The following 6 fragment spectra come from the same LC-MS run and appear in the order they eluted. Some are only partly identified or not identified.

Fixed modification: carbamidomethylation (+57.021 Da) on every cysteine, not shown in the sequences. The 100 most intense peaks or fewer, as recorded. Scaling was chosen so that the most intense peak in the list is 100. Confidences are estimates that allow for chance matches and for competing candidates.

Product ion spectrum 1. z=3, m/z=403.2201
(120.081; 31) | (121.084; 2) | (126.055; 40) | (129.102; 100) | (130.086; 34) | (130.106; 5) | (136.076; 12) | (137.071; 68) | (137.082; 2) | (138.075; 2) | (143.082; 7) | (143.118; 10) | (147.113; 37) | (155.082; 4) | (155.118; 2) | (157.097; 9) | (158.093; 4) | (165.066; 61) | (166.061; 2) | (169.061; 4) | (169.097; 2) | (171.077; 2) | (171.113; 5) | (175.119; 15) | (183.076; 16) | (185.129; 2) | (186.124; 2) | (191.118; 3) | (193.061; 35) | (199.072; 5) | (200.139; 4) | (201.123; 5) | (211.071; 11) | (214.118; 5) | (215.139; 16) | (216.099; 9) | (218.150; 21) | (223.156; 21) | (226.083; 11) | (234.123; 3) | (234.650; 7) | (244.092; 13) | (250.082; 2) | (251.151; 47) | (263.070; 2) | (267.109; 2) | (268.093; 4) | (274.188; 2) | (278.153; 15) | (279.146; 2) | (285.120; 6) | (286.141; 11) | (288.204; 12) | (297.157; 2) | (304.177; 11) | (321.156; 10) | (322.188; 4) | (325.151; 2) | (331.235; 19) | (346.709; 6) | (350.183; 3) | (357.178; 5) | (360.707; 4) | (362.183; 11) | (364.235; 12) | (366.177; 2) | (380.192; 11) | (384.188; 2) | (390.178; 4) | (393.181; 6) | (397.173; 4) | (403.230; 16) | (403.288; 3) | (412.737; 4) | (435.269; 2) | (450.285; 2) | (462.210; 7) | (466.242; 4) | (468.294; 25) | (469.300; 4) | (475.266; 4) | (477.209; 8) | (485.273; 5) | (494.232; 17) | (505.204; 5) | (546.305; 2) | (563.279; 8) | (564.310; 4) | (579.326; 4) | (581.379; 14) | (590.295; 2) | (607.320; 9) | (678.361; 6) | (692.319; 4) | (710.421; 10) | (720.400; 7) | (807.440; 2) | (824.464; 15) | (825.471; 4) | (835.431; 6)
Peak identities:
129.102	y1-H2O
130.086	y1-NH3
130.106	y1-H2O isotope
143.082	a1
147.113	y1
171.077	b1
200.139	y2-H2O
201.123	y2-NH3
211.071	b2-NH3
214.118	internal GGV
218.150	y2
234.650	y4++
267.109	b3-H2O
268.093	b3-NH3
285.120	b3
322.188	internal HLA
331.235	y3
346.709	y6-H2O++
357.178	internal NEL
362.183	internal ELH-H2O
364.235	internal LHL
366.177	b4-H2O
380.192	internal ELH
384.188	b4
412.737	y7++
435.269	internal LHLA
450.285	y4-H2O
468.294	y4
469.300	y4 isotope
581.379	y5
710.421	y6
807.440	y7-NH3
824.464	y7
825.471	y7 isotope
Candidates:
1. (ac)-QGGVNELHLAK [low, 60%]
Precursor neutral mass: 1206.638 Da

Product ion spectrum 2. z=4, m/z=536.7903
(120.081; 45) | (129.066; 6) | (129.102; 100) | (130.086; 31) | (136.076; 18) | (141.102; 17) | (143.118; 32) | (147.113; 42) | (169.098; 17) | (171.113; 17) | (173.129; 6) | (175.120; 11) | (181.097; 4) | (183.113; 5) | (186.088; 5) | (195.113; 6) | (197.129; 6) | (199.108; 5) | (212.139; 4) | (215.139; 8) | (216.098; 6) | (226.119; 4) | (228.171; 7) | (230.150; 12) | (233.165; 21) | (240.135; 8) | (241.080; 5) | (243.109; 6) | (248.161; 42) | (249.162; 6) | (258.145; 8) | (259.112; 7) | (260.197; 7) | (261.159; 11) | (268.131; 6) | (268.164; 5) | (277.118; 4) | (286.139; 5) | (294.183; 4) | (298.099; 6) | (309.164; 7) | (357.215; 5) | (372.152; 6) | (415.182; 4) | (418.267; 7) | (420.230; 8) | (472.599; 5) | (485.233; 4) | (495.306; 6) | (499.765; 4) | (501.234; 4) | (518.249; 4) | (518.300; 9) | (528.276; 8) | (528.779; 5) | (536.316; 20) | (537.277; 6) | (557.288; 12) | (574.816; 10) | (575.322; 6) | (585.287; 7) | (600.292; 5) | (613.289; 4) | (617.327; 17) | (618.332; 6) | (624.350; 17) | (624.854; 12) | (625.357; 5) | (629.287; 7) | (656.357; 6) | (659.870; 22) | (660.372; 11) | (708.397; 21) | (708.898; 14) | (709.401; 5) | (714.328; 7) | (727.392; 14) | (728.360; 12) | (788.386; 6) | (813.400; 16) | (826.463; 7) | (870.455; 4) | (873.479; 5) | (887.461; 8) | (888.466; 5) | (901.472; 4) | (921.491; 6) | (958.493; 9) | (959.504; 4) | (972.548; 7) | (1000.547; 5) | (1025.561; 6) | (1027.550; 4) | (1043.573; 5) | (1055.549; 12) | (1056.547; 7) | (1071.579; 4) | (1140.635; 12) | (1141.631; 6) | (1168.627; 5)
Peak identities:
120.081	immonium F
129.102	y1-H2O
130.086	y1-NH3
147.113	y1
228.171	b2
230.150	y2-H2O
243.109	internal GGQ
248.161	y2
249.162	y2 isotope
268.164	internal PAV
357.215	b3
372.152	internal EGGQ
418.267	y4
472.599	y13+++
495.306	internal PAVAR
574.816	y10++
575.322	y10++ isotope
624.350	y11++
624.854	y11++ isotope
625.357	y11++ 2nd isotope
659.870	y12++
660.372	y12++ isotope
708.397	y13++
708.898	y13++ isotope
709.401	y13++ 2nd isotope
728.360	b7
921.491	y8
958.493	y18++
Candidates:
1. VKEEGGQPAVARPMFQGITK as its M+1 isotope [high, 99%]
Backbone bonds with an ion: 10 of 19; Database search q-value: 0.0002; Protein: DNA-directed RNA polymerase subunit beta' (rpoC, Q73JJ8); Precursor neutral mass: 2143.132 Da (M+1 peak)

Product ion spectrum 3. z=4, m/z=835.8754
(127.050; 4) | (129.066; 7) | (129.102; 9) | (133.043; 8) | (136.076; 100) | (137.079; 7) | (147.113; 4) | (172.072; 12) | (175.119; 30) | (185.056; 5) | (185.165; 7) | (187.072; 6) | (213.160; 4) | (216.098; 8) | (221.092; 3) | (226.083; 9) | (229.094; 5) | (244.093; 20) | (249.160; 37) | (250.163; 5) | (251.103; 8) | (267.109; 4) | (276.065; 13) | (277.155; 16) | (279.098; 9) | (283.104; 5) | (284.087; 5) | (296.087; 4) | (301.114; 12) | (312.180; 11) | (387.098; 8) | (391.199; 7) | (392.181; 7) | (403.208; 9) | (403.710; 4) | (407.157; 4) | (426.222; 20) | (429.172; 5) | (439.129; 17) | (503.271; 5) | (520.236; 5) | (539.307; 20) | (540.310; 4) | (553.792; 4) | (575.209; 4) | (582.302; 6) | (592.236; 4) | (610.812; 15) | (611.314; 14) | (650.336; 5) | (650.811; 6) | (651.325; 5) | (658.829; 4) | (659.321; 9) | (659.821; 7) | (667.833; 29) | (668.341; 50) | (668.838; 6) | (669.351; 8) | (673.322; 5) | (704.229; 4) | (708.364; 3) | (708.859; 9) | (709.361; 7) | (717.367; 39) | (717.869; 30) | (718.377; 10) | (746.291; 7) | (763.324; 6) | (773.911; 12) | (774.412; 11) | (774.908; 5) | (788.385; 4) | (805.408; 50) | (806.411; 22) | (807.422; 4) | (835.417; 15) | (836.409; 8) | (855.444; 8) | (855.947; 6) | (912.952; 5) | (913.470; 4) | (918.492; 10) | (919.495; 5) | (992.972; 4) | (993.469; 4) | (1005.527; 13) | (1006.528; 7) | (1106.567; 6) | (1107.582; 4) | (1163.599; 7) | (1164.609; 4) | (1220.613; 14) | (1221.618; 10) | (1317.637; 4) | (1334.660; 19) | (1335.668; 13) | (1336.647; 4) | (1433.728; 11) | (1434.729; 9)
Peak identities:
129.066	internal GA
133.043	immonium C(cam)
136.076	immonium Y
137.079	immonium Y isotope
172.072	internal GN
175.119	y1
185.165	internal IV-CO
187.072	internal EG
213.160	internal IV
216.098	internal GGT
221.092	internal YG
226.083	internal NE-H2O
229.094	internal NGG
244.093	internal NE
249.160	a2
250.163	a2 isotope
251.103	internal DY-CO
267.109	internal HE
276.065	internal CD
277.155	b2
279.098	internal DY
283.104	internal NEG-H2O
301.114	internal NEG
312.180	y2
391.199	b3
392.181	internal DYI
403.208	y6++
403.710	y6++ isotope
407.157	internal GGEY
426.222	y3
439.129	internal CDY
503.271	y8++
520.236	b4
539.307	y4
540.310	y4 isotope
553.792	y9++
582.302	y10++
610.812	y11++
611.314	y11++ isotope
650.336	y5-H2O
651.325	y5-NH3
658.829	y12-H2O++
659.321	y12-NH3++
659.821	y12-NH3++ isotope
667.833	y12++
708.364	y13-H2O++
708.859	y13-NH3++
709.361	y13-NH3++ isotope
717.367	y13++
717.869	y13++ isotope
718.377	y13++ 2nd isotope
763.324	b7
773.911	y14++
774.412	y14++ isotope
774.908	y14++ 2nd isotope
788.385	y6-NH3
805.408	y6
806.411	y6 isotope
807.422	y6 2nd isotope
855.444	y15++
855.947	y15++ isotope
912.952	y16++
918.492	y7
919.495	y7 isotope
992.972	y17++
993.469	y17++ isotope
1005.527	y8
1006.528	y8 isotope
1106.567	y9
1163.599	y10
1164.609	y10 isotope
1220.613	y11
1221.618	y11 isotope
1317.637	y12-NH3
1334.660	y12
1335.668	y12 isotope
1433.728	y13
1434.729	y13 isotope
Candidates:
1. YLNEGGEYGAGNECDYIVNGGTSIHEINHR as its M+2 isotope [medium, 80%]
2. YLNEGGEYGAGN(deam)ECDYIVNGGTSIHEINHR as its M+1 isotope [very low, 20%]
The extra dalton could be deamidation or an isotope peak.
Protein: Transporter, putative (TDE_0460, Q73QI3); Precursor neutral mass: 3339.472 Da (M+2 peak)

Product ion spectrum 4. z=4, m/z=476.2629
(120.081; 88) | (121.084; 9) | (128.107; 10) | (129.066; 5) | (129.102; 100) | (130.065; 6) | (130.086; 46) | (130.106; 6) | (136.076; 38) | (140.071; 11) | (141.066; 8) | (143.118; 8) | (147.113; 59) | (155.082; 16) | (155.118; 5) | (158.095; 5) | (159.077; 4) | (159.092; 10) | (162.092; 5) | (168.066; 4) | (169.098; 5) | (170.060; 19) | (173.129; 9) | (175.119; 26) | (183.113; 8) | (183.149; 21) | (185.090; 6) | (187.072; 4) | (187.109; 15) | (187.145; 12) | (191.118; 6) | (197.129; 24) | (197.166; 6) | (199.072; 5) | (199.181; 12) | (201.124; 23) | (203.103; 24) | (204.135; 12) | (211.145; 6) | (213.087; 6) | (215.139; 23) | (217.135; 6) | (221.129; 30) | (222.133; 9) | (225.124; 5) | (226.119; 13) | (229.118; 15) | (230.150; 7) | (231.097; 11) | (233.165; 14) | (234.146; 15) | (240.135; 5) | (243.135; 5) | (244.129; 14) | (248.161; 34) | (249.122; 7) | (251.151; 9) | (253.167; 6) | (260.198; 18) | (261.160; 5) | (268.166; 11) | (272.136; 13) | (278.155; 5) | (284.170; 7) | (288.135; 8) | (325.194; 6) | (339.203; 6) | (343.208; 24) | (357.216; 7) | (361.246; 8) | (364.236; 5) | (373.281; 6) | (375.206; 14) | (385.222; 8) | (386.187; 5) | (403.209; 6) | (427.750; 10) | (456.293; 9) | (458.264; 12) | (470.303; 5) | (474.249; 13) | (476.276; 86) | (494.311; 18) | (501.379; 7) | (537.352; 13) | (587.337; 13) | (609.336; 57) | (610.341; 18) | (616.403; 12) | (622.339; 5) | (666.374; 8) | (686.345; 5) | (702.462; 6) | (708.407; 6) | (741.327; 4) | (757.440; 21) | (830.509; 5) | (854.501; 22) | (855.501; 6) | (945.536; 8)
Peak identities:
129.102	y1-H2O
130.086	y1-NH3
130.106	y1-H2O isotope
147.113	y1
187.145	y3++
215.139	a2
225.124	b2-H2O
243.135	b2
260.198	y2
357.216	internal DKL
373.281	y3
385.222	internal IRD
494.311	b4-H2O
501.379	y4
609.336	b5-H2O
610.341	b5-H2O isotope
616.403	y5
686.345	y12-H2O++
708.407	b6-H2O
830.509	y7
945.536	y8
Candidates:
1. ELIRDVTEDDVDKLLK as its M+1 isotope [high, 99%]
Backbone bonds with an ion: 8 of 15; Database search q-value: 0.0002; Protein: Topoisomerase IV, A subunit, putative (TDE_2118, Q73KU9); Precursor neutral mass: 1901.022 Da (M+1 peak)

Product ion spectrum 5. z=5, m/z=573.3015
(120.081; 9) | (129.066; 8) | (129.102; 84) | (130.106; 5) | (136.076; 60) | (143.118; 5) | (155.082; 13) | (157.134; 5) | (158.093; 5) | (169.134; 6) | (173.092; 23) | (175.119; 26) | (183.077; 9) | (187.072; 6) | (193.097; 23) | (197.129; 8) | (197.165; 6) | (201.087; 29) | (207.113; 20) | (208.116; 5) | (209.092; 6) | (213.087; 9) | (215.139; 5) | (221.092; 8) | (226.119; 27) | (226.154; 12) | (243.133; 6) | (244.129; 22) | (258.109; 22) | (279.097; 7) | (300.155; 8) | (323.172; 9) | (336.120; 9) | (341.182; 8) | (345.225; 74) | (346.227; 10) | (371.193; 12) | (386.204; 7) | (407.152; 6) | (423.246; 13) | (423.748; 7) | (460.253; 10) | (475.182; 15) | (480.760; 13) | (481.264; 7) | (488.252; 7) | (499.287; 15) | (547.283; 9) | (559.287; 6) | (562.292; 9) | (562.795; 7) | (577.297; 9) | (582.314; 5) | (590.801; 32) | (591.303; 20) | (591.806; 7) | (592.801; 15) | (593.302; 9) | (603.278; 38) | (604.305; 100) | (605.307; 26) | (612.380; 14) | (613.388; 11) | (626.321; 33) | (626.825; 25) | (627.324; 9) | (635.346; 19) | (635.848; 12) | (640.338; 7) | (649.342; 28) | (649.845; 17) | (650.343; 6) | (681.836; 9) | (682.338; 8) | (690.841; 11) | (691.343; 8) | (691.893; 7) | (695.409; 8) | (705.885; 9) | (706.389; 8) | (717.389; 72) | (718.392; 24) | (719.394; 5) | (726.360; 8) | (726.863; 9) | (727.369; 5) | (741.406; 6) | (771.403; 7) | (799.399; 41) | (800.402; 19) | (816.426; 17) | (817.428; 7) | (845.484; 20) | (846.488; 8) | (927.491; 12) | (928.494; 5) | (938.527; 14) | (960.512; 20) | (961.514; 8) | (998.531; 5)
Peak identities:
120.081	immonium F
129.066	internal AG
136.076	immonium Y
158.093	y1-NH3
169.134	internal PV-CO
173.092	internal AE-CO
175.119	y1
183.077	internal AE-H2O
187.072	internal GE
193.097	internal GY-CO
197.129	internal PV
201.087	internal AE
213.087	internal PD
215.139	internal EL-CO
221.092	internal GY
226.154	b2
243.133	internal EL
244.129	internal DK
258.109	internal AGE
279.097	internal YD
300.155	internal GEL
323.172	b3-H2O
336.120	internal GYD
341.182	b3
345.225	y3
346.227	y3 isotope
371.193	internal AGEL
386.204	internal KAGE
423.246	y8++
423.748	y8++ isotope
460.253	y4
475.182	internal PDFD
480.760	y9++
481.264	y9++ isotope
488.252	b4
547.283	y5
562.292	y10++
562.795	y10++ isotope
590.801	y11++
591.303	y11++ isotope
591.806	y11++ 2nd isotope
592.801	b11++
593.302	b11++ isotope
603.278	b5
604.305	y6
605.307	y6 isotope
626.321	y12++
626.825	y12++ isotope
627.324	y12++ 2nd isotope
640.338	b12-H2O++
649.342	b12++
649.845	b12++ isotope
650.343	b12++ 2nd isotope
681.836	y13-H2O++
682.338	y13-H2O++ isotope
690.841	y13++
691.343	y13++ isotope
705.885	b13++
706.389	b13++ isotope
717.389	y7
718.392	y7 isotope
719.394	y7 2nd isotope
726.360	y14++
726.863	y14++ isotope
727.369	y14++ 2nd isotope
741.406	b14++
771.403	a7
799.399	b7
800.402	b7 isotope
845.484	y8
846.488	y8 isotope
927.491	b8
928.494	b8 isotope
960.512	y9
961.514	y9 isotope
998.531	b9
Candidates:
1. KPDFDPVKAGELLAEAGYDKLGSDGIR as its M+1 isotope [high, 99%]
Backbone bonds with an ion: 22 of 26; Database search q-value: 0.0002; Protein: Oligopeptide/dipeptide ABC transporter, periplasmic peptide-binding protein, putative (TDE_0985, Q73P15); Precursor neutral mass: 2861.471 Da (M+1 peak)

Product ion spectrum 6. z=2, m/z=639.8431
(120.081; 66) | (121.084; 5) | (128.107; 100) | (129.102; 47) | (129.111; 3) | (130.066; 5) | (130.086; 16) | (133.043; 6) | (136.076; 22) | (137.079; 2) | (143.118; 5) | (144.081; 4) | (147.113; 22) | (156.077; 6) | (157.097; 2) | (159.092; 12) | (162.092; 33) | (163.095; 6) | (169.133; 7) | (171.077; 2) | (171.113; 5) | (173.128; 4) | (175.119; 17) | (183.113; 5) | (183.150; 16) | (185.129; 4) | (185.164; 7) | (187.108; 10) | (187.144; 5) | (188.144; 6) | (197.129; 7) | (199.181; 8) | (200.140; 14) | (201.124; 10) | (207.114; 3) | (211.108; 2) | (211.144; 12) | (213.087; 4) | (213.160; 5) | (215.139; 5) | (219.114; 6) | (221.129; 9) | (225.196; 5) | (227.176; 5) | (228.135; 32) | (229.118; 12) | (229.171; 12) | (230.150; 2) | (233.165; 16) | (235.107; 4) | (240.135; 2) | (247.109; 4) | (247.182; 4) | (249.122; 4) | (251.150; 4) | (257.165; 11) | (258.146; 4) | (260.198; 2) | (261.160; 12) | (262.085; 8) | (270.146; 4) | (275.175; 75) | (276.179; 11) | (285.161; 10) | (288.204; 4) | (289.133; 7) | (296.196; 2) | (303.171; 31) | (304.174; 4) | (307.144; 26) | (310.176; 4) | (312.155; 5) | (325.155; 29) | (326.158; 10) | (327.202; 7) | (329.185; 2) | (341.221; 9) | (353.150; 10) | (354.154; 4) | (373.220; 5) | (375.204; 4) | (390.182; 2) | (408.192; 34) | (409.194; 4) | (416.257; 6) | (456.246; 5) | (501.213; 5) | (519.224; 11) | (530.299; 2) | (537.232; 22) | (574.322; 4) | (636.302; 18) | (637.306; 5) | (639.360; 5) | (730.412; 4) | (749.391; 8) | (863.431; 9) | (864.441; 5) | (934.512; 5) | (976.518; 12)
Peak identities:
120.081	immonium F
121.084	immonium F isotope
128.107	a1
129.102	y1-H2O
129.111	a1 isotope
130.086	y1-NH3
133.043	immonium C(cam)
147.113	y1
185.164	internal IV-CO
200.140	internal LN-CO
201.124	internal VE-CO
211.108	internal VE-H2O
213.160	internal IV
228.135	internal LN
229.118	internal VE
233.165	internal FL-CO
261.160	internal FL
262.085	internal TC
275.175	a2
276.179	a2 isotope
285.161	b2-H2O
289.133	y2-H2O
303.171	b2
304.174	b2 isotope
307.144	y2
327.202	internal NIV
341.221	internal LNI
375.204	internal FLN
390.182	y3-H2O
408.192	y3
409.194	y3 isotope
416.257	b3
456.246	internal NIVE
519.224	y4-H2O
530.299	b4
537.232	y4
636.302	y5
637.306	y5 isotope
749.391	y6
863.431	y7
864.441	y7 isotope
976.518	y8
Candidates:
1. (ac)-LFLNIVETCK [fairly high, 85%]
Backbone bonds with an ion: 8 of 9; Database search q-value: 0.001; Protein: Sodium/dicarboxylate symporter family protein (TDE_2336, Q73K84); Precursor neutral mass: 1277.672 Da

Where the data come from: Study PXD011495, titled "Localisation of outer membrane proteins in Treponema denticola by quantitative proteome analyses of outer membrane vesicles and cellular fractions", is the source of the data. Sample from Treponema denticola ATCC 35405. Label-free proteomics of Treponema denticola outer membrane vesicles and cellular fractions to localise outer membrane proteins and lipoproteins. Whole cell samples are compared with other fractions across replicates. Recorded for this sample: strain: ATCC 35405. The proteins underwent trypsin digestion. MS/MS on Q Exactive, fragmentation by HCD.